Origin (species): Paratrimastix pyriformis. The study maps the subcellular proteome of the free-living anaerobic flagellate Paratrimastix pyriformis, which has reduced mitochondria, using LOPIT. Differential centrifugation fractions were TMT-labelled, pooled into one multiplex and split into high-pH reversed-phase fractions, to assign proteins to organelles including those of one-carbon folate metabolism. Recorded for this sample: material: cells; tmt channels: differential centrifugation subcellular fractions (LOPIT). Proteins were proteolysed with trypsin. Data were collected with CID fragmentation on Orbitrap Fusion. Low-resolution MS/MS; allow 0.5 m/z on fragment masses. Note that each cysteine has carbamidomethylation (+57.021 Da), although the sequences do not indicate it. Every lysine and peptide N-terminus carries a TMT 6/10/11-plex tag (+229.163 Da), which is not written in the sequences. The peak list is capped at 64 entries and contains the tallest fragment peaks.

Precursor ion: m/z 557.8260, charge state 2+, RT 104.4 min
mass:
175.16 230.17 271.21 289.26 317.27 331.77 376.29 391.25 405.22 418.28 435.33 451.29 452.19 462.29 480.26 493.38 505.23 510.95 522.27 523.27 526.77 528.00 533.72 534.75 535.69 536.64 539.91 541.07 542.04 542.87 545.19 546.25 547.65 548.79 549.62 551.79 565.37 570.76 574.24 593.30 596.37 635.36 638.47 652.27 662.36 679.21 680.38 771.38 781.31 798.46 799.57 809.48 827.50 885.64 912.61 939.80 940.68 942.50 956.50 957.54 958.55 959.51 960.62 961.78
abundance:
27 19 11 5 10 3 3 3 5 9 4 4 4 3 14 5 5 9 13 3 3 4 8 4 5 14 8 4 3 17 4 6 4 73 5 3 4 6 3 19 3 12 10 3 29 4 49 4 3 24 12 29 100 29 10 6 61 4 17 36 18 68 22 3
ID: SYLSFIR
Estimated probability: 99%
Formula: C50[13C]4H84N11[15N]O13 | Theoretical neutral mass: 1113.6385 Da | Error: -1.0 ppm | Explained intensity: 57% | Bond coverage: 6 of 6 | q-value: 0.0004 | Protein: Dynein heavy chain 8 (PAPYR_5947, A0ABQ8ULL9) | Protein's organism: Paratrimastix pyriformis | Observed mass: 1113.637 Da
Fragment assignments: 175.16 (y1), 271.21 (y2-NH3), 289.26 (a1), 317.27 (b1), 418.28 (y3-NH3), 435.33 (y3), 462.29 (b2-H2O), 480.26 (b2), 505.23 (y4-NH3), 522.27 (y4), 523.27 (y4 iso1), 548.79 (prec-H2O 2+), 565.37 (a3), 593.30 (b3), 635.36 (y5), 662.36 (b4-H2O), 680.38 (b4), 798.46 (y6), 799.57 (y6 iso1), 809.48 (b5-H2O), 827.50 (b5), 940.68 (b6)